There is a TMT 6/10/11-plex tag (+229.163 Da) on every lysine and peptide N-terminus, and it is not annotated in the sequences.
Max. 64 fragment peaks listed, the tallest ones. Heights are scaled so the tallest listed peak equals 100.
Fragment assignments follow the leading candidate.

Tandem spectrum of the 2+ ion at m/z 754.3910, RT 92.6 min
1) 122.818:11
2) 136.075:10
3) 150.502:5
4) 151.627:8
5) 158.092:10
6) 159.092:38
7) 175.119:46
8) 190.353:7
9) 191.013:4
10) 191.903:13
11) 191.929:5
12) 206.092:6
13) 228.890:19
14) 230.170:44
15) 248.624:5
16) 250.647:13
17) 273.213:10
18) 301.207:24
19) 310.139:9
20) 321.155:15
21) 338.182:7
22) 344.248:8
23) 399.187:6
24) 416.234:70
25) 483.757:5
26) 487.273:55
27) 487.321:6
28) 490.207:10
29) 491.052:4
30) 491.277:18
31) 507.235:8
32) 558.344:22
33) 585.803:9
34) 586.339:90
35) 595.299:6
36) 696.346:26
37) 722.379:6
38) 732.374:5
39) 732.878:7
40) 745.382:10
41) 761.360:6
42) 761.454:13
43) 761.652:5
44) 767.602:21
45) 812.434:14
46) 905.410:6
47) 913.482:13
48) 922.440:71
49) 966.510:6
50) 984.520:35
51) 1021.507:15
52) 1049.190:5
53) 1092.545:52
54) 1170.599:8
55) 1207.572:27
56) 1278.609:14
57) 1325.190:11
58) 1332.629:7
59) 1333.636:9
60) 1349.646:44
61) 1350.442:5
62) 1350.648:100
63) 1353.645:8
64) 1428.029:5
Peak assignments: 136.075 -> immonium Y; 158.092 -> y1-NH3; 159.092 -> immonium W; 175.119 -> y1; 230.170 -> whole tag; 273.213 -> a1; 301.207 -> b1; 321.155 -> y2-NH3; 338.182 -> y2; 399.187 -> int(PETA); 416.234 -> b2; 487.273 -> b3; 507.235 -> y3-NH3; 558.344 -> a4; 586.339 -> b4; 595.299 -> y4; 696.346 -> y5; 745.382 -> parent-H2O++; 812.434 -> b6; 905.410 -> y7-NH3; 913.482 -> b7; 922.440 -> y7; 966.510 -> b8-H2O; 984.520 -> b8; 1021.507 -> y8; 1092.545 -> y9; 1170.599 -> b9; 1207.572 -> y10
Suggested sequence: ADAVPETAWYR (0.99)
Mods: only the fixed ones
Chemical formula: C66[13C]4H103N16[15N]O20
Mass error: +0.3 ppm
Explained intensity: 63%
Protein match: Pyruvate oxidase (spxB, A0AAP8LWI6)
Protein positions: 328-338
Organism: Lacticaseibacillus rhamnosus
Residues whose order the peaks leave open: P5-E6

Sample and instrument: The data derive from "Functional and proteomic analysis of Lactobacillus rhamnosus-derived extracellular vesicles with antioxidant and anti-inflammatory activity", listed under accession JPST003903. Sample source (organism): Lacticaseibacillus rhamnosus. Conditions of this sample: strain: BS-Pro-8 (KCTC 15876BP); material: bacterial vesicles (extracellular vesicles and cell-derived vesicles, pooled); method: TMT 6-plex, nano-LC C18, Orbitrap Exploris 480; tmt channels: extracellular vesicles and cell-derived vesicles. The digestion used trypsin. Which fragmentation method? HCD.